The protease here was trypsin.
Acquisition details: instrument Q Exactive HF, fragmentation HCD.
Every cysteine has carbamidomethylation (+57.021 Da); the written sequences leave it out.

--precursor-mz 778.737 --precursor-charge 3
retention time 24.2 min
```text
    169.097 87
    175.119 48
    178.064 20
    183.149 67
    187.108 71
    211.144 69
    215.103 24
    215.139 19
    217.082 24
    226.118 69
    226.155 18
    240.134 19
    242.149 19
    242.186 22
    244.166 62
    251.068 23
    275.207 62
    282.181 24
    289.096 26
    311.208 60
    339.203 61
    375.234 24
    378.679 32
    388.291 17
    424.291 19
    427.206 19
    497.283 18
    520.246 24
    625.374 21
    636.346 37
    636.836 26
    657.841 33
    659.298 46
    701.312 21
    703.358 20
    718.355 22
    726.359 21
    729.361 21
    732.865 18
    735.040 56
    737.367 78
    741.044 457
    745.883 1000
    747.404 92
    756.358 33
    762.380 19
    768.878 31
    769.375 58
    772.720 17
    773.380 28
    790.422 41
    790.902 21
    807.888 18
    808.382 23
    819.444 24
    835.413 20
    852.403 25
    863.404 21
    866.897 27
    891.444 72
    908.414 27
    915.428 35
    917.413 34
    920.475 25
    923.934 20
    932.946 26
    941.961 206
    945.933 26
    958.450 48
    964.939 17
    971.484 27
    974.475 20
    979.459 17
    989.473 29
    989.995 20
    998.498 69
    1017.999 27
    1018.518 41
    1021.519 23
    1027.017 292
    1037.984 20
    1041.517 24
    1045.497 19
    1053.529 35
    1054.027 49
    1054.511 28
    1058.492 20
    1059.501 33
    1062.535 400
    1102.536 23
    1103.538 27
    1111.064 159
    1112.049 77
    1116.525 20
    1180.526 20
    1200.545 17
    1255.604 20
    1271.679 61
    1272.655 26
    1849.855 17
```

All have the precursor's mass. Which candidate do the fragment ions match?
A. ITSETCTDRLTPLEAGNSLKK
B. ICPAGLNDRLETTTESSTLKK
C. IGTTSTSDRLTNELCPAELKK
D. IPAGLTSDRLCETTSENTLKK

D fits best.

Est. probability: 0.99
Fragment matches: {"a2": 183.15, "b2": 211.14, "internal PAG": 226.12, "internal AGL": 242.15, "y2": 275.21, "b3": 282.18, "a4": 311.21, "b4": 339.20, "y3": 388.29, "y12-H2O^2": 703.36, "y20^3": 741.04, "parent-H2O^3": 772.72, "y13^2": 790.42, "y7": 819.44, "y15^2": 891.44, "y16-H2O^2": 932.95, "y16^2": 941.96, "b18-H2O^2": 964.94, "y17-NH3^2": 990.00, "y17^2": 998.50, "y18-H2O^2": 1018.00, "y18-NH3^2": 1018.52, "y18^2": 1027.02, "y19-H2O^2": 1053.53, "y19-NH3^2": 1054.03, "y19^2": 1062.54, "y20-NH3^2": 1102.54, "y20^2": 1111.06}